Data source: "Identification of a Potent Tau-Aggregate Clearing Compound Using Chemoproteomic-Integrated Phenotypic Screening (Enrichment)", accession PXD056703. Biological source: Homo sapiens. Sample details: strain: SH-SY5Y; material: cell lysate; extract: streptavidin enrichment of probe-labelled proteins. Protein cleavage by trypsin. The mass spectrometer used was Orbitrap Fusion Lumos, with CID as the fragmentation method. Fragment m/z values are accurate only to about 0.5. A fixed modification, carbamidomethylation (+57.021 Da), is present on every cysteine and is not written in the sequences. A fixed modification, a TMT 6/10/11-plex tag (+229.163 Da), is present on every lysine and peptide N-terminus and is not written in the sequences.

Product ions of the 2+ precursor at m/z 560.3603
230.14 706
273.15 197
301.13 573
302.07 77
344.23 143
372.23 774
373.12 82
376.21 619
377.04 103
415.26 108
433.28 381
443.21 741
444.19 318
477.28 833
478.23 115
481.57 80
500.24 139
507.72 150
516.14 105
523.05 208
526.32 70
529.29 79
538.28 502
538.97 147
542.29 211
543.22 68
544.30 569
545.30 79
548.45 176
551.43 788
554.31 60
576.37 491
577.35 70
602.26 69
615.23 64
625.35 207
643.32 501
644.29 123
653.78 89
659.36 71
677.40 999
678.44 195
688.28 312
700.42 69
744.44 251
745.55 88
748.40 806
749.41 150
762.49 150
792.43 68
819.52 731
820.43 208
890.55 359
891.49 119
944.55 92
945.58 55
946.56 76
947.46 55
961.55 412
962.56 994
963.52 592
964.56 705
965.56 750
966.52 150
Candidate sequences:
1) AAALSTK (confidence 90%)
Mods: only the fixed ones
Formula: C44[13C]8H92N10[15N]2O14
Share of listed intensity explained: 51%
Backbone bonds with an ion: 5 of 6
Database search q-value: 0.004
Protein: Sperm-associated antigen 8 (SPAG8, Q99932)
Taxon: Homo sapiens
Precursor neutral mass: 1118.706 Da
Residues whose order the peaks leave open: L4-S5
Labelled peaks:
| m/z | ion |
|---|---|
| 273.15 | a1+ |
| 301.13 | b1+ |
| 344.23 | a2+ |
| 372.23 | b2+ |
| 373.12 | b2+ M+1 |
| 376.21 | y1+ |
| 377.04 | y1+ M+1 |
| 415.26 | a3+ |
| 443.21 | b3+ |
| 477.28 | y2+ |
| 478.23 | y2+ M+1 |
| 538.28 | b4-H2O+ |
| 551.43 | p-H2O++ |
| 625.35 | b5-H2O+ |
| 643.32 | b5+ |
| 644.29 | b5+ M+1 |
| 659.36 | y4-H2O+ |
| 677.40 | y4+ |
| 678.44 | y4+ M+1 |
| 744.44 | b6+ |
| 745.55 | b6+ M+1 |
| 748.40 | y5+ |
| 749.41 | y5+ M+1 |
| 819.52 | y6+ |
| 820.43 | y6+ M+1 |